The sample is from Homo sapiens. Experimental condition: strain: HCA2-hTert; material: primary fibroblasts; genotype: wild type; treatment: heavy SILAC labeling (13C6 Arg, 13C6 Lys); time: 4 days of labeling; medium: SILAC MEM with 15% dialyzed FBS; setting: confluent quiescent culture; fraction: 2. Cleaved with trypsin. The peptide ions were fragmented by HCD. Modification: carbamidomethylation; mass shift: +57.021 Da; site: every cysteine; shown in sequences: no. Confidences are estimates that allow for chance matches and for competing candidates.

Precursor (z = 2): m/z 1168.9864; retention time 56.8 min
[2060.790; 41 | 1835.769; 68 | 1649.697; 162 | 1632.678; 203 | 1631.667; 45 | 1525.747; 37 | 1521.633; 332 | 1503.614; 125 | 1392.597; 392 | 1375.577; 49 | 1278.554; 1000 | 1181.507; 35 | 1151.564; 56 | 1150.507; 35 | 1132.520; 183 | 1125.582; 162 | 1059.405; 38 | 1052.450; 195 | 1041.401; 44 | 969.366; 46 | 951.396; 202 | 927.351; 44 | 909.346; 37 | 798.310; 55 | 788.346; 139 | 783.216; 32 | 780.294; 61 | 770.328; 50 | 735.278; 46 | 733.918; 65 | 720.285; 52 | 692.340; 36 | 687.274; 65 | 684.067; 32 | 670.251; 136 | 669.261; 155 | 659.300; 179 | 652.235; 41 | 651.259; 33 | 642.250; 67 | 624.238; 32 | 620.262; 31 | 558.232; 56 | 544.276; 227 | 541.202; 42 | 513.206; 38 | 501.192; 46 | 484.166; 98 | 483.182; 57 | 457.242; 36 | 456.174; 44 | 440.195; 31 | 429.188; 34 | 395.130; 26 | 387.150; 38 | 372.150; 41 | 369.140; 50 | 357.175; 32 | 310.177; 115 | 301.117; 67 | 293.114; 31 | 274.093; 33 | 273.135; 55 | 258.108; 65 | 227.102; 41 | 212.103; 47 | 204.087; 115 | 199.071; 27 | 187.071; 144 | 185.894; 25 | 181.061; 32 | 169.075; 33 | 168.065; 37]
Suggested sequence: EAGENWQENPETYEDSFYK with an M+1 precursor, high
Elemental formula: C103H138N24O39; Calculated mass: 2334.9553 Da; Share of listed intensity explained: 73%; Measured neutral mass: 2335.958 Da (M+1 peak)
Peak labels: 310.18 -> y2, 457.24 -> y3, 544.28 -> y4, 659.30 -> y5, 788.35 -> y6, 951.40 -> y7, 1052.45 -> y8, 1181.51 -> y9, 1278.55 -> y10, 1392.60 -> y11, 1521.63 -> y12, 1649.70 -> y13, 1835.77 -> y14, 258.11 -> b3, 387.15 -> b4, 501.19 -> b5, 687.27 -> b6, 770.33 -> y6-H2O, 1375.58 -> y11-NH3, 1503.61 -> y12-H2O, 1631.67 -> y13-H2O, 1632.68 -> y13-NH3, 369.14 -> b4-H2O, 483.18 -> b5-H2O, 484.17 -> b5-NH3, 669.26 -> b6-H2O, 670.25 -> b6-NH3, 798.31 -> b7-NH3, 927.35 -> b8-NH3, 1041.40 -> b9-NH3, 187.07 -> internal-GE, 212.10 -> internal-NP, 227.10 -> internal-PE, 293.11 -> internal-YE, 372.15 -> internal-QEN, 429.19 -> internal-NWQ, 558.23 -> internal-ENWQ, 735.28 -> internal-PETYED